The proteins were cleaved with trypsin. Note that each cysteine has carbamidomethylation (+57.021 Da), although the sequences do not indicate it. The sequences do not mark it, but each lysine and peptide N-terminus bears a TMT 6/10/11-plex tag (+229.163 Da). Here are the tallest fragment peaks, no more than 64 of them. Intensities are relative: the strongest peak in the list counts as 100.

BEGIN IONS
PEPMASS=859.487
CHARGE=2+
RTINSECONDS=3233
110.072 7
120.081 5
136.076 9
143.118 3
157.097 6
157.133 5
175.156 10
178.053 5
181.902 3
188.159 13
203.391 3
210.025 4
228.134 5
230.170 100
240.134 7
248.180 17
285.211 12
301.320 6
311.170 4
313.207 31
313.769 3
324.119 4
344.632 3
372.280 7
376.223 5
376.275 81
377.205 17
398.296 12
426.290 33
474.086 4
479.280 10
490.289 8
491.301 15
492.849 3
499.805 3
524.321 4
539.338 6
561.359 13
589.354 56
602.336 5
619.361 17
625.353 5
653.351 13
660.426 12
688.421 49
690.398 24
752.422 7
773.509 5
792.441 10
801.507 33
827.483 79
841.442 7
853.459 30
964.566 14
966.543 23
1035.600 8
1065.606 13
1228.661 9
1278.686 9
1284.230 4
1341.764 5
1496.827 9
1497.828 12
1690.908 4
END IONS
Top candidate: M[Oxidation]LYVIYAQDK
Match confidence: almost certain
Other possibilities: none close
Modified residues: oxidation on M1
Calculated mass: 1716.9526 Da
Matched intensity: 69%
Cleavages seen: 9 of 9
Residues the ladder does not order: none
Fragment assignments: 136.08 -> imm. Y, 230.17 -> intact tag, 376.22 -> LYV internal, 376.28 -> y_1+, 377.21 -> b_1+, 426.29 -> b_2-CH4SO+, 490.29 -> b_2+, 491.30 -> y_2+, 589.35 -> b_3-CH4SO+, 602.34 -> y_3-NH3+, 619.36 -> y_3+, 625.35 -> a_3+, 653.35 -> b_3+, 688.42 -> b_4-CH4SO+, 690.40 -> y_4+, 752.42 -> b_4+, 801.51 -> b_5-CH4SO+, 827.48 -> precursor-CH4SO++, 853.46 -> y_5+, 964.57 -> b_6-CH4SO+, 966.54 -> y_6+, 1035.60 -> b_7-CH4SO+, 1065.61 -> y_7+, 1278.69 -> b_9-CH4SO+, 1341.76 -> y_9+